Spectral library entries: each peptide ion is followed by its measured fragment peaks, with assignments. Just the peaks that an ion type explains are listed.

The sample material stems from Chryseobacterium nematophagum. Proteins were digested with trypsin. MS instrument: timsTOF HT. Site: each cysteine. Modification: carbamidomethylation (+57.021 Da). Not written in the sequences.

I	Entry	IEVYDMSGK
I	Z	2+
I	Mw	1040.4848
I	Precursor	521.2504
mass/charge	int	label
215.140	2	a2+
243.134	4	b2+
291.164	6	y3+
342.203	2	b3+
378.164	5	internal VYD
404.195	1	y4-H2O+
422.207	16	y4+
507.211	3	internal EVYD
537.233	18	y5+
620.299	1	b5+
682.286	2	y6-H2O+
700.297	66	y6+
781.354	4	y7-H2O+
799.366	100	y7+
910.396	10	y8-H2O+
928.411	51	y8+
Confidence: 99%